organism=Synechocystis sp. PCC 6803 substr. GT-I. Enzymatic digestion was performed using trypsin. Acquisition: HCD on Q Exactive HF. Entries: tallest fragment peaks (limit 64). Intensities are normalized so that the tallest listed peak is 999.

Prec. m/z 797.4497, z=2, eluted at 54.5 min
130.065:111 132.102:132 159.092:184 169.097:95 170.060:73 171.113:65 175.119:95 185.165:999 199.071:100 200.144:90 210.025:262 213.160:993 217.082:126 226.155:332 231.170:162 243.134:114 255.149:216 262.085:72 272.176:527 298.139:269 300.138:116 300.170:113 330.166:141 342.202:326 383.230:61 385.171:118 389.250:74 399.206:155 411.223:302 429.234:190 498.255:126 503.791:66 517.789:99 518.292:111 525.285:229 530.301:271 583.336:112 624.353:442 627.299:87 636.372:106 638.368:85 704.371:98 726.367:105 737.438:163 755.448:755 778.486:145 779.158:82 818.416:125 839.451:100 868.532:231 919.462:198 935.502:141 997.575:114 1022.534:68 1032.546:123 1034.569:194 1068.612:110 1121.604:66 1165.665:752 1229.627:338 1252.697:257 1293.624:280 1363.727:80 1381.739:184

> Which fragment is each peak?
132.102 y1 +I, 231.170 y2 +V, 530.301 y5 +PMA, 755.448 y7 +PK, 868.532 y8 +L, 997.575 y9 +E, 1068.612 y10 +A, 1165.665 y11 +P, 583.336 y11(2+), 1252.697 y12 +S, 1381.739 y13 +E, 213.160 b2 +VL, 342.202 b3 +E, 429.234 b4 +S, 726.367 b7 +PAE, 839.451 b8 +L, 1363.727 b13, 411.223 b4-18, 185.165 a2, 169.097 int(PA), 171.113 int(AV), 199.071 int(ES-18), 217.082 int(ES), 226.155 int(PK), 243.134 int(LE), 298.139 int(PAE), 300.138 int(PMA), 330.166 int(LES), 385.171 int(ESPA), 399.206 int(PMAV), 525.285 int(PKPMA), 624.353 int(PKPMAV), 636.372 int(PAELPK)

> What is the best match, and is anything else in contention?
#1 VLESPAELPKPMAVI (very strong)
Looks chimeric with: WLGGM(ox)LTNWETIR, 2+, precursor 796.90. Ions: 175.119 y1, 300.170 b2, 389.250 y3, 518.292 y4, 704.371 y5, 818.416 y6, 919.462 y7, 1032.546 y8, 1293.624 y11